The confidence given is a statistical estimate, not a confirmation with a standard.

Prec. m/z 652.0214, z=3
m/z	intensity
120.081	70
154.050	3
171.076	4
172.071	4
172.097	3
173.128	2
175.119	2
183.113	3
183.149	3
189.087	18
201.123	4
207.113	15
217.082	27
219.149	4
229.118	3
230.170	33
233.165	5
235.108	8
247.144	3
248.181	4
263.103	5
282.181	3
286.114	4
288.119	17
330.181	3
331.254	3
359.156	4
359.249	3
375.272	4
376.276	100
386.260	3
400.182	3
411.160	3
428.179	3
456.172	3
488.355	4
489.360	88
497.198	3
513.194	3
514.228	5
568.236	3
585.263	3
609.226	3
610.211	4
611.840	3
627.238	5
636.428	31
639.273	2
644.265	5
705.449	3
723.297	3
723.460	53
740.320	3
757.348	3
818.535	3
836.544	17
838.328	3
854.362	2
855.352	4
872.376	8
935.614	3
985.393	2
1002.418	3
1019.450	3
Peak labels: y1 +K[TMT6plex] at 376.28; y2 +L at 489.36; y3 +F at 636.43; y4 +S at 723.46; y5 +L at 836.54; y6 +V at 935.61; b2 +SE at 217.08; b3 +A at 288.12; b4 +A at 359.16; b7 +NGN at 644.27; b8 +L at 757.35; b9 +D at 872.38; b10 +F at 1019.45; y1-NH3 at 359.25; y4-H2O at 705.45; y5-H2O at 818.54; b5-NH3 at 456.17; b6-NH3 at 513.19; b7-NH3 at 627.24; b8-NH3 at 740.32; b9-H2O at 854.36; b9-NH3 at 855.35; b10-NH3 at 1002.42; a2 at 189.09; int(NG) at 172.07; int(LS-CO) at 173.13; int(LS-H2O) at 183.11; int(LS) at 201.12; int(SF-CO) at 207.11; int(FV-CO) at 219.15; int(LD) at 229.12; int(SF) at 235.11; int(FV) at 247.14; int(DF) at 263.10; int(NGN) at 286.11; int(GNLD) at 400.18; Imm-F at 120.08; intact tag at 230.17
Potential peptides:
1) SEAANGNLDFVLSFLK[TMT6plex] | 99%
Mods: a TMT 6/10/11-plex tag on K16
Chemical formula: C86[13C]4H141N20[15N]O27
Monoisotopic mass: 1953.0410 Da
Share of listed intensity explained: 87%
Backbone bonds with an ion: 12 of 15
From protein: Leucine-rich PPR motif-containing protein, mitochondrial (LRPPRC, P42704)
Taxon: Homo sapiens
Precursor neutral mass: 1953.042 Da
Order not fixed by the main ion series: S1-E2, N5-N7

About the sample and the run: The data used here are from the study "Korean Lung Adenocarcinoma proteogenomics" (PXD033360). Taxon: Homo sapiens. Sample conditions: material: lung tissue; clinical group: never-smoker lung adenocarcinoma without EGFR or ALK alteration; extract: tryptic peptides, high-pH reversed-phase fraction, global proteome; fraction: 6. The proteins were cleaved with trypsin. Instrument = Q Exactive; fragmentation = HCD.